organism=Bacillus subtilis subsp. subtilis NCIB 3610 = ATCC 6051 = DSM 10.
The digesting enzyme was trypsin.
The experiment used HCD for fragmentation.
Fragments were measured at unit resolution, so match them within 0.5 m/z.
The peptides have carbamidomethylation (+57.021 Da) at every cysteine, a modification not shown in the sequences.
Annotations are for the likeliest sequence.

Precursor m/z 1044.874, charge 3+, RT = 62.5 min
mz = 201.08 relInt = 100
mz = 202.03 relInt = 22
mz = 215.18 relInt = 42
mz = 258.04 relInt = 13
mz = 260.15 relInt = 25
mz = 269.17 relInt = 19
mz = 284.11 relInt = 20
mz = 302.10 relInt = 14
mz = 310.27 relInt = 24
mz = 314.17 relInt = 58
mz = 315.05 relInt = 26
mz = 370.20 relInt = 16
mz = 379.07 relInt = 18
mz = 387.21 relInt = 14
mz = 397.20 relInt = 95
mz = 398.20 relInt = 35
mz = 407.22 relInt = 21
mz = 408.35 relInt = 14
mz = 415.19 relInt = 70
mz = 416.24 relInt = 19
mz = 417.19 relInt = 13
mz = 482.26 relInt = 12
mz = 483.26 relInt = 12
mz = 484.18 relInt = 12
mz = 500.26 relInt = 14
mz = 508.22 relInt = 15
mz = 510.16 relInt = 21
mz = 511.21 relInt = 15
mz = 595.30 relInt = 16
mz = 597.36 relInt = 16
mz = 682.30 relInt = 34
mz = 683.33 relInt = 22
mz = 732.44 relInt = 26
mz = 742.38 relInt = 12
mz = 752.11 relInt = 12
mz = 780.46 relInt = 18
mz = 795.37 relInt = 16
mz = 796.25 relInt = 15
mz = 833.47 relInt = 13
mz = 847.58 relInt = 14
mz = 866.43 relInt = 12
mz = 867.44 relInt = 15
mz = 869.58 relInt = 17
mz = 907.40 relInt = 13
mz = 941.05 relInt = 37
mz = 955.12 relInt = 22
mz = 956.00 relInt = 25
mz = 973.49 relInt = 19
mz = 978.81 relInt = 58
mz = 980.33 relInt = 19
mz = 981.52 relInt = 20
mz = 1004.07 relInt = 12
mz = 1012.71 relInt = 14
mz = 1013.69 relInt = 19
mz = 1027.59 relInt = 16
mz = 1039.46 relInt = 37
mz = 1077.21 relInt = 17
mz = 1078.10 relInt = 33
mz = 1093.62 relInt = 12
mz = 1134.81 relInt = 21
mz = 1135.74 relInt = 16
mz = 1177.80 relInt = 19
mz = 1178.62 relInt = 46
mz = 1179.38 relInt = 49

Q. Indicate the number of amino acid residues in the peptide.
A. Residue count: 28.

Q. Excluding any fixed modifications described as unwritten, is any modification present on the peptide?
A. Modifications to report: none.

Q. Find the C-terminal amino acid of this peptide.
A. Lysine (K).

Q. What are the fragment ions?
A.
260.15: y2 +LK
407.22: y3 +F
508.22: y4 +T
595.30: y5 +S
682.30: y6 +S
795.37: y7 +I
866.43: y8 +A
1093.62: y10 +LN
833.47: y15 2+
955.12: y17 2+ +KD
1012.71: y18 2+ +D
1134.81: y20 2+ +DE
201.08: b2 +SL
314.17: b3 +L
415.19: b4 +T
397.20: b4-H2O
597.36: b6-H2O
387.21: a4
500.26: a5
1077.21: y19 2+ or b19 2+
398.20: b4-H2O isotope
416.24: b4 isotope

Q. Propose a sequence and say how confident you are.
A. SLLTLSYSDEDKDRTESVLNAISSTFLK [99%]

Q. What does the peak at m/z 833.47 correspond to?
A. m/z 833.47 represents y15 2+, namely the last 15 residues (RTESVLNAISSTFLK), charge 2+.

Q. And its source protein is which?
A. Teichuronic acid biosynthesis protein TuaF (tuaF, O32269), residues 102 to 129.

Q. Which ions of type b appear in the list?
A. b2, b3 and b4.